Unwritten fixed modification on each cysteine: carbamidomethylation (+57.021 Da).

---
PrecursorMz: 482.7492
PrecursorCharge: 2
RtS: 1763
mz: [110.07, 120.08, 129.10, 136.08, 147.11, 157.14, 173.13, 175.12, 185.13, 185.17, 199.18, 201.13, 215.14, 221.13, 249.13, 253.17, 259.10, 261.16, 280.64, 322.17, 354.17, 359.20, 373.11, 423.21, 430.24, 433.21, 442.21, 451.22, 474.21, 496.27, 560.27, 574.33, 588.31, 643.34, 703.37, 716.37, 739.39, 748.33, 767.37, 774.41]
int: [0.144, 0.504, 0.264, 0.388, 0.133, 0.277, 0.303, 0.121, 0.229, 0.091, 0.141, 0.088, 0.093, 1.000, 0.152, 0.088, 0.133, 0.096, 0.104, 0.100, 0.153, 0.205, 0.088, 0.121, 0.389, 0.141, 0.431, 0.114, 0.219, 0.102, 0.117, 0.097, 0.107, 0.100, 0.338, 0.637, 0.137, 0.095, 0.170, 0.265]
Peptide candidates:
1. TFGASAPGEK, medium, 70%
2. another sequence or form, very low, 30%
Measured neutral mass: 963.484 Da
Assigned peaks: {"immonium F": 120.08, "y(1)-H2O": 129.10, "y(1)": 147.11, "a(2)": 221.13, "b(2)": 249.13, "y(4)": 430.24, "y(6)": 588.31, "y(8)": 716.37}

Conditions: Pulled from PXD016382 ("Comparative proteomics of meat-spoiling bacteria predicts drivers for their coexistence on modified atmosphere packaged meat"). Sample details: material: bacterial cells; medium: meat simulation medium; time: exponential growth phase. Proteolysis was carried out with trypsin. Mass spectrometer Q Exactive HF-X, fragmentation HCD.